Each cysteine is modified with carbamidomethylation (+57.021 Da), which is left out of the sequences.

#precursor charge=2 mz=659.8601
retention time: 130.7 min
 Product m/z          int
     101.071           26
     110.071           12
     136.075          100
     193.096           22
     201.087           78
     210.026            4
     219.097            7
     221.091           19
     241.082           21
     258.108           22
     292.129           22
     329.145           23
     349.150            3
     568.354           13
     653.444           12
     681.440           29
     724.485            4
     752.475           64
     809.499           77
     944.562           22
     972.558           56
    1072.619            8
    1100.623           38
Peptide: LRGLQLAGYQEA
Certainty: very high
Mods: none | Chemical formula: C58H95N17O18 | Theoretical neutral mass: 1317.7041 Da | Error: +1.2 ppm | Matched intensity: 95% | Bonds covered: 6 of 11 | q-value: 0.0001 | Organism: Pseudomonas putida | Residues the ladder does not order: L1-Q5, E11-A12
Annotation: 101.071 [Imm-Q] | 136.075 [Imm-Y] | 193.096 [internal GY-CO] | 201.087 [y(2)-H2O] | 219.097 [y(2)] | 221.091 [internal GY] | 258.108 [internal QE] | 292.129 [internal YQ] | 329.145 [y(3)-H2O] | 349.150 [internal GYQ] | 568.354 [b(5)] | 653.444 [a(6)] | 681.440 [b(6)] | 724.485 [a(7)] | 752.475 [b(7)] | 809.499 [b(8)] | 944.562 [a(9)] | 972.558 [b(9)] | 1072.619 [a(10)] | 1100.623 [b(10)]

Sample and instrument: The sample originates from Pseudomonas putida KT2440. Recorded for this sample: strain: PaW85 (KT2440 isogenic); material: whole cells; genotype: wild type; medium: M9 glucose + casamino acids; time: mid-log phase. The digest was prepared with trypsin. Note that the instrument was LTQ Orbitrap XL.